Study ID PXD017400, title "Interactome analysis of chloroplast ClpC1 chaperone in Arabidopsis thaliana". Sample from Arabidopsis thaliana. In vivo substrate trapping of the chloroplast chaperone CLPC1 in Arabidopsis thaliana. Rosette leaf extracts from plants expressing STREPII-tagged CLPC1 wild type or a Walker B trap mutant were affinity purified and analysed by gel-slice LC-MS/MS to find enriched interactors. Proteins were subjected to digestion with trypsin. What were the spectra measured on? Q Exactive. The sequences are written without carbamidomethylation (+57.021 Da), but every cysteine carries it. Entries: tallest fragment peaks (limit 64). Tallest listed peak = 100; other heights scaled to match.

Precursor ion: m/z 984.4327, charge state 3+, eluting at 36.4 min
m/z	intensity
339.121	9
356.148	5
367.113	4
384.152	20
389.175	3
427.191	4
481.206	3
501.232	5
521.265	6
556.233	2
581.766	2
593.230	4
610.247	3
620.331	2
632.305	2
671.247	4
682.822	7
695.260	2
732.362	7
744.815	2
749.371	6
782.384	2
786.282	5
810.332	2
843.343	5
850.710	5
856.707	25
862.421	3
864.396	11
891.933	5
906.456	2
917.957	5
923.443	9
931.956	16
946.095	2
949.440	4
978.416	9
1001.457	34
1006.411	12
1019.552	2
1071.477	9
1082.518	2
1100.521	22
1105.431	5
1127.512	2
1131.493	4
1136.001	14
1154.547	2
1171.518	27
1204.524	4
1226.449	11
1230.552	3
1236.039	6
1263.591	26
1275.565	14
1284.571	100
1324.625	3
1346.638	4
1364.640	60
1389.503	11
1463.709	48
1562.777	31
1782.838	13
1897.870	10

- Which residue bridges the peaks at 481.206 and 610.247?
  The gap comes to 129.041. The residue that fits is glutamate (E), residue mass 129.043.

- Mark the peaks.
  384.152 b(4), 481.206 b(5), 501.232 y(9)++, 521.265 y(5), 593.230 b(6)-NH3, 610.247 b(6), 620.331 y(6), 632.305 y(11)++, 682.822 y(12)++, 732.362 y(13)++, 749.371 y(7), 810.332 b(8), 864.396 y(8), 891.933 y(16)++, 946.095 y(26)+++, 949.440 y(17)++, 978.416 prec-H2O+++, 1001.457 y(9), 1071.477 y(19)++, 1082.518 y(10)-H2O, 1100.521 y(10), 1136.001 y(20)++, 1171.518 y(21)++, 1226.449 b(12), 1236.039 y(22)++, 1263.591 y(11), 1275.565 y(23)-H2O++, 1284.571 y(23)++, 1346.638 y(12)-H2O, 1364.640 y(12), 1389.503 b(13), 1463.709 y(13), 1562.777 y(14), 1782.838 y(16), 1897.870 y(17)

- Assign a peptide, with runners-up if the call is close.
  DPGNPEAEEDDGYVVTYVHDEVTGESK
Estimated confidence: 99%